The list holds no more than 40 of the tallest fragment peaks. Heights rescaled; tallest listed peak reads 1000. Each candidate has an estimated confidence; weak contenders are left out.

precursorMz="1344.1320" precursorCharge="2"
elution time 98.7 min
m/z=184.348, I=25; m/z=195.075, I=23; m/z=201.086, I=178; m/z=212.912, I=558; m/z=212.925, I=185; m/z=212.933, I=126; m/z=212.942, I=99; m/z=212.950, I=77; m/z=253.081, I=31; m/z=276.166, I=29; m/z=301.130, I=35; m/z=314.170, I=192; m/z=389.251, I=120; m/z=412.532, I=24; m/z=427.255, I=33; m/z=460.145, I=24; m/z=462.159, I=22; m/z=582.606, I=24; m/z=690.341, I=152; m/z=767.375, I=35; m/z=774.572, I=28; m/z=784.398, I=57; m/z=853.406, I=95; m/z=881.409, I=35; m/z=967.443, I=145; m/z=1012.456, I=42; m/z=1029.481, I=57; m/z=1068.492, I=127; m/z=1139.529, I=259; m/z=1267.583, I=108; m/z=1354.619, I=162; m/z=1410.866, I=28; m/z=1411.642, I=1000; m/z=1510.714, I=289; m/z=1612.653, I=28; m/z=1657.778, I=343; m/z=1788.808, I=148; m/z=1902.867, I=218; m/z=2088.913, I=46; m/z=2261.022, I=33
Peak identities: 276.166 = y2 +TR, 389.251 = y3 +L, 690.341 = y6 +GED, 853.406 = y7 +Y, 967.443 = y8 +N, 1068.492 = y9 +T, 1139.529 = y10 +A, 1267.583 = y11 +Q, 1354.619 = y12 +S, 1411.642 = y13 +G, 1510.714 = y14 +V, 1657.778 = y15 +F, 1788.808 = y16 +M, 1902.867 = y17 +N, 201.086 = b2 +AE, 314.170 = b3 +I, 427.255 = b4 +L, 784.398 = b7 +GNW, 1029.481 = b9 +NM, 767.375 = b7-NH3, 881.409 = b8-NH3, 1012.456 = b9-NH3, 301.130 = internal-NW
Candidates:
1) AEILGNWNMFVGSQATNYGEDLTR picked at isotope +1 | 90%
Mods: none
Theoretical neutral mass: 2685.2493 Da
Explained intensity: 74%
Cleavages seen: 17 of 23
Protein's organism: Homo sapiens

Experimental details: The sample derives from Homo sapiens. Sample details: strain: primary adipose-derived stem cells; medium: StemPro E8 serum- and albumin-free medium; time: 24 h preconditioning; method: nanoUPLC C18 reversed phase, Q Exactive Plus, positive mode, label-free. Proteins were cut into peptides with trypsin. Fragmentation | HCD.